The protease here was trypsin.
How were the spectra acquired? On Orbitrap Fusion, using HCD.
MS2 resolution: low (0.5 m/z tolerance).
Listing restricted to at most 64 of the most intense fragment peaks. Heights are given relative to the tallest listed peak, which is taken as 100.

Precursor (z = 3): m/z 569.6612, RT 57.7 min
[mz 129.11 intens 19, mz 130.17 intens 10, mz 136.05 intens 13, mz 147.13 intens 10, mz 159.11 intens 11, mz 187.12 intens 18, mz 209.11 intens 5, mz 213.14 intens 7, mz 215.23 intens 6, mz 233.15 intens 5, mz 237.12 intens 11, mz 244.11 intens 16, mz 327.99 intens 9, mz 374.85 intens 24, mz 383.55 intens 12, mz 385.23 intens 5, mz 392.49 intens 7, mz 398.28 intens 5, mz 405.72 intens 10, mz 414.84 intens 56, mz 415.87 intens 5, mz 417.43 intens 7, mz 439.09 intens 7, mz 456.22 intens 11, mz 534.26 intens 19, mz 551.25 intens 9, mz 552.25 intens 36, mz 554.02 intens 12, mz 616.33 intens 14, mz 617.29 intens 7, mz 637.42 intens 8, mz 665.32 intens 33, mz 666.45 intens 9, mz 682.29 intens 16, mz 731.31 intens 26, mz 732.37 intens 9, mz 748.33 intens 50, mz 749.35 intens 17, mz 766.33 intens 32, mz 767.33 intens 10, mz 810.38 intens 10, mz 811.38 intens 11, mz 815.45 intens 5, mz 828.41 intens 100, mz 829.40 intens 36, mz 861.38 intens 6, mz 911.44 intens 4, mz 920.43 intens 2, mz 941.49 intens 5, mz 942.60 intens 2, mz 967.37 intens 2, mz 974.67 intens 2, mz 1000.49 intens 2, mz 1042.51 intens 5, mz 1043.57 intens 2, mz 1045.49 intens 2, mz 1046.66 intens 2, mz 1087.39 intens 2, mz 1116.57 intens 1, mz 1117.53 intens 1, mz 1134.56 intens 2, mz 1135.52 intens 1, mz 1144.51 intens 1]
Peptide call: HVDSLITIPN[Deamidated]DKLLK
Confidence: about even
Observed mass: 1705.962 Da
Assigned peaks: 147.13 -> y(1), 187.12 -> y(3) 2+, 616.33 -> y(5), 731.31 -> y(6), 828.41 -> y(7), 414.84 -> y(7) 2+, 941.49 -> y(8), 1042.51 -> y(9), 237.12 -> b(2), 439.09 -> b(4), 552.25 -> b(5), 665.32 -> b(6), 766.33 -> b(7), 383.55 -> b(7) 2+, 129.11 -> y(1)-H2O, 810.38 -> y(7)-H2O, 811.38 -> y(7)-NH3, 405.72 -> y(7)-H2O 2+, 534.26 -> b(5)-H2O, 748.33 -> b(7)-H2O, 374.85 -> b(7)-H2O 2+, 861.38 -> b(8)-H2O, 209.11 -> a(2), 617.29 -> y(5) M+1, 666.45 -> b(6) M+1, 732.37 -> y(6) M+1, 749.35 -> b(7)-H2O M+1, 767.33 -> b(7) M+1, 829.40 -> y(7) M+1, 942.60 -> y(8) M+1, 1043.57 -> y(9) M+1